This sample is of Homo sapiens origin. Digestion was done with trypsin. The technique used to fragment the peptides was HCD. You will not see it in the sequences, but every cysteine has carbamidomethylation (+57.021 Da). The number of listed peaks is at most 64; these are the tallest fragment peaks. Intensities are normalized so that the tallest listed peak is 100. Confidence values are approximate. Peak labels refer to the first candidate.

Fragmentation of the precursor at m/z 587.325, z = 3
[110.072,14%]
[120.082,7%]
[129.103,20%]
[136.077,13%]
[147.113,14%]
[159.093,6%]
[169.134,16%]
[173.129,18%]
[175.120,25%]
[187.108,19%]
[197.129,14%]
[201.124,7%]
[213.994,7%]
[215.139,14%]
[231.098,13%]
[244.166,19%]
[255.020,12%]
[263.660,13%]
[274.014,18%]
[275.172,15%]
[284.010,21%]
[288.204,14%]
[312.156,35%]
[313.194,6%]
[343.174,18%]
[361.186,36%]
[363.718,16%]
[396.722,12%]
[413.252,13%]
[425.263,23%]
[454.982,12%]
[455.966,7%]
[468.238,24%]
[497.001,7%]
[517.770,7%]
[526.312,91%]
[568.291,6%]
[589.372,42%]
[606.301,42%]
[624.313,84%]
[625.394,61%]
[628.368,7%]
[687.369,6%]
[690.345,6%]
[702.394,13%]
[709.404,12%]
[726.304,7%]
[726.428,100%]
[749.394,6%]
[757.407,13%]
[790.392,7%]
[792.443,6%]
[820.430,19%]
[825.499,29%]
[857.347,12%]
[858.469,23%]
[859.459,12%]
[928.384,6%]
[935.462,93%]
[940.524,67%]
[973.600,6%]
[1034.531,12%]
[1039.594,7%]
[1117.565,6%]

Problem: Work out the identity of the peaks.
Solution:
110.07  Imm-H
169.13  internal-PV-CO
173.13  internal-VT-CO
175.12  y1
197.13  internal-PV
201.12  internal-VT
263.66  y4++
288.20  y2
312.16  internal-PVN[+0.9840]
313.19  y5++
343.17  b3
361.19  b7++
363.72  y6++
413.25  y7++
425.26  y3
468.24  b9++
517.77  b10++
526.31  y4
568.29  b11++
606.30  b6-H2O
624.31  b6
709.40  y13++
726.43  y6
792.44  a8
820.43  b8
825.50  y7
935.46  b9
940.52  y8
1034.53  b10
1039.59  y9
1117.57  b11-H2O

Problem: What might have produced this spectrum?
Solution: ADRPPSPVN[+0.9840]VTVTHLR
Certainty: 0.99
Lower-ranked matches: none close

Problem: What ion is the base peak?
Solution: The peak at m/z 726.428 belongs to y6, i.e. the last 6 residues (TVTHLR), charge 1+.

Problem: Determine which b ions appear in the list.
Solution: b3, b6, b7, b8, b9, b10 and b11.